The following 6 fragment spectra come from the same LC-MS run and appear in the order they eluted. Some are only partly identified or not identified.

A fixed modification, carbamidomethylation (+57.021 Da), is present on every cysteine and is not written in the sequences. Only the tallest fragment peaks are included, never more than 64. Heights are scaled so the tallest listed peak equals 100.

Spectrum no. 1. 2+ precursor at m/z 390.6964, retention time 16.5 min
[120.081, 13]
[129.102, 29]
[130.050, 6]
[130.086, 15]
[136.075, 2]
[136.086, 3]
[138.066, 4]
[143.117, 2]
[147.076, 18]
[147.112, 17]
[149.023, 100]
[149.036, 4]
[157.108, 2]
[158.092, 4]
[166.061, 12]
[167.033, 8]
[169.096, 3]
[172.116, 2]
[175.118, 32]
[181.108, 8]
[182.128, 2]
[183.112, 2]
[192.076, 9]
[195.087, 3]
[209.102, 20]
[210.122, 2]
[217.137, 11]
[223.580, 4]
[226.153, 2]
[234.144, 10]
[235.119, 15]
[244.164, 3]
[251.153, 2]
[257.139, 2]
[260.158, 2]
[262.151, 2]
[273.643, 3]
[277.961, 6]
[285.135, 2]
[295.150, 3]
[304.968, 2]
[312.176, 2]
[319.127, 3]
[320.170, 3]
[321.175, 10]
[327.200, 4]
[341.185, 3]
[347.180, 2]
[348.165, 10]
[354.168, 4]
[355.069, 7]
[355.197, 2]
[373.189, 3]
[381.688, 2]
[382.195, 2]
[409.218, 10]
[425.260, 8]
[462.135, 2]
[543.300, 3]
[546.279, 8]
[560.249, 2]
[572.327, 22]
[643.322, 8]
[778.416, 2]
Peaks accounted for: -
Proposed sequence: not identified

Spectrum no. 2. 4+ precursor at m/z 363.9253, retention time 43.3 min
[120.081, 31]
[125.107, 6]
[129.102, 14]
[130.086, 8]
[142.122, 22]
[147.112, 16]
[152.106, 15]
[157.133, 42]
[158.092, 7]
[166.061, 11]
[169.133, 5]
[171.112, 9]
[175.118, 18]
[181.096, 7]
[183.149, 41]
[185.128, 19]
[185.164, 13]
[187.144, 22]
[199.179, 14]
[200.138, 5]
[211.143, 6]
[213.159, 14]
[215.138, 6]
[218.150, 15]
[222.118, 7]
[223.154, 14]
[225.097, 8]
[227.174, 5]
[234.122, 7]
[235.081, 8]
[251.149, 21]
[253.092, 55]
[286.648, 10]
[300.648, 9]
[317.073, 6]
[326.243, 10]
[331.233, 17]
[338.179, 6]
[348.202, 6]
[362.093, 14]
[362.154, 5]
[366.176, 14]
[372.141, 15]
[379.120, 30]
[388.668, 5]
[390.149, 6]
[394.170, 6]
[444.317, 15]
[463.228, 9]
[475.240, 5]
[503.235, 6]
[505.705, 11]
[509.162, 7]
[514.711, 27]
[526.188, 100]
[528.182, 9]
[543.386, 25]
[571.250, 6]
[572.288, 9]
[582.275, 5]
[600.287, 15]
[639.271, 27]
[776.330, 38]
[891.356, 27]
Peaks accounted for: -
Proposed sequence: unknown

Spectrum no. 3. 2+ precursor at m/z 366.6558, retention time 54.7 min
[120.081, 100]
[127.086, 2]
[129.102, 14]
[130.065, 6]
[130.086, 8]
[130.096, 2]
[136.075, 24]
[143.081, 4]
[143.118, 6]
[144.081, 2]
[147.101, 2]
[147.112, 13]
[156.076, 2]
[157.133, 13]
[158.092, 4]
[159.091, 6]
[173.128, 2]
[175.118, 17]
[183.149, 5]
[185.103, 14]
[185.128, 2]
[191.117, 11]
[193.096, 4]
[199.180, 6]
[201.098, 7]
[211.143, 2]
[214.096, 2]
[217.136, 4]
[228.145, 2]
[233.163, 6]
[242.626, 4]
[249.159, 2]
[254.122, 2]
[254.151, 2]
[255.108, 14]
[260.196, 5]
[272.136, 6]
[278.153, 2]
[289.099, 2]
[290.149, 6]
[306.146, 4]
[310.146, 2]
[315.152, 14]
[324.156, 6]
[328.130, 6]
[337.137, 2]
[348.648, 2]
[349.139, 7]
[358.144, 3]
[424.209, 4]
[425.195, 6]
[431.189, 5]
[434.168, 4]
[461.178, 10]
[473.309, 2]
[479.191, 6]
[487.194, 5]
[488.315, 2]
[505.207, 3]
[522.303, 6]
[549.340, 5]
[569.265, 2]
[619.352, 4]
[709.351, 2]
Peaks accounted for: -
Proposed sequence: unassigned

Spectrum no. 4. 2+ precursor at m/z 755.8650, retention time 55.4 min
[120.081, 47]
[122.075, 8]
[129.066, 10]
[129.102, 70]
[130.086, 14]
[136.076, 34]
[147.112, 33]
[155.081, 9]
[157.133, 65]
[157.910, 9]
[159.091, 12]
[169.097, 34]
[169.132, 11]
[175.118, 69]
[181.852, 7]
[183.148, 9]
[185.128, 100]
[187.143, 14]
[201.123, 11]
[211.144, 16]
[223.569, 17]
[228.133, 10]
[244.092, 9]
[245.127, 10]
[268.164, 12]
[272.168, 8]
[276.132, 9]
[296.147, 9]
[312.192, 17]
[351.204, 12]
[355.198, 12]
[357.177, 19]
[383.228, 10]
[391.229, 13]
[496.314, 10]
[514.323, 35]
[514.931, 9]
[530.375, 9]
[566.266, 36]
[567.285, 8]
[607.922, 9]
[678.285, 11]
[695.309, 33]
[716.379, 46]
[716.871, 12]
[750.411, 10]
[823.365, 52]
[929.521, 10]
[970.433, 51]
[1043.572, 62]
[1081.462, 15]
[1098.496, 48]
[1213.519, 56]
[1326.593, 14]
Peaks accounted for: -
Proposed sequence: not identified

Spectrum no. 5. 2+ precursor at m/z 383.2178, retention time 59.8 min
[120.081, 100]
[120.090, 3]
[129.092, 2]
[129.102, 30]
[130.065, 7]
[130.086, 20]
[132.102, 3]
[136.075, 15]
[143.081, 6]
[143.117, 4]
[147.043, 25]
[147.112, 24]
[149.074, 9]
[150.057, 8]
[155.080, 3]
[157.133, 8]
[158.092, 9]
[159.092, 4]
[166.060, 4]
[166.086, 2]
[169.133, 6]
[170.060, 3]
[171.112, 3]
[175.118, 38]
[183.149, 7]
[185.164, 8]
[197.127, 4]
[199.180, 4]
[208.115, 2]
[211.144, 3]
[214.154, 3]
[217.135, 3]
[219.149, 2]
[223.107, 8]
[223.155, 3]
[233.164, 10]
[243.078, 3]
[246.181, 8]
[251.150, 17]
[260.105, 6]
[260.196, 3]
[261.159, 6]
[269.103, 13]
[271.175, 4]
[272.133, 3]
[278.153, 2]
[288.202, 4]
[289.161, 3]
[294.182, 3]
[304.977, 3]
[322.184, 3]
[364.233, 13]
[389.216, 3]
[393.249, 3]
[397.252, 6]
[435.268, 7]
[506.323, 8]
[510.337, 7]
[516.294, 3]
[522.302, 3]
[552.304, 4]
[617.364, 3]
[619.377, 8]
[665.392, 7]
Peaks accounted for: -
Proposed sequence: unassigned

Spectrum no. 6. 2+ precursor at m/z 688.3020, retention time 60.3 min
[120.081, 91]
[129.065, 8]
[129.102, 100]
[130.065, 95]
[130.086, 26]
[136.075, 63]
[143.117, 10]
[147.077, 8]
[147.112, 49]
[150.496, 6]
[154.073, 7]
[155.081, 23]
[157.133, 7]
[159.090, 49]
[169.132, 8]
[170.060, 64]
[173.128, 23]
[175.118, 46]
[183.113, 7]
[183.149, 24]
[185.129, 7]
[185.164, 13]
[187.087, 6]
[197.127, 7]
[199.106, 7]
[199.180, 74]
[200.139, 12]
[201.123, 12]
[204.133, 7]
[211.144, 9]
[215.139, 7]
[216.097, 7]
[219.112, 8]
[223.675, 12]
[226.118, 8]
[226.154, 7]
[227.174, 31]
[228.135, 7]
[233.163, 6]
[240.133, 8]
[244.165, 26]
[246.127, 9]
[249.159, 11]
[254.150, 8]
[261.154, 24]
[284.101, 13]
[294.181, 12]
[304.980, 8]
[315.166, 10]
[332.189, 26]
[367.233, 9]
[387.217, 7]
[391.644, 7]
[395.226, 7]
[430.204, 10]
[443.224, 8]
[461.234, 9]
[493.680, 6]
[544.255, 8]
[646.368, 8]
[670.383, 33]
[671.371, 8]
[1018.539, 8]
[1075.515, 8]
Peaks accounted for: -
Proposed sequence: unidentified

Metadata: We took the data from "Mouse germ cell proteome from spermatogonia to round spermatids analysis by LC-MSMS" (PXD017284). The sample material stems from Mus musculus. Conditions of this sample: material: male germ cells; fraction: fraction 5. The digesting enzyme was trypsin. Peptides were fragmented with HCD and the spectra were recorded on Q Exactive HF.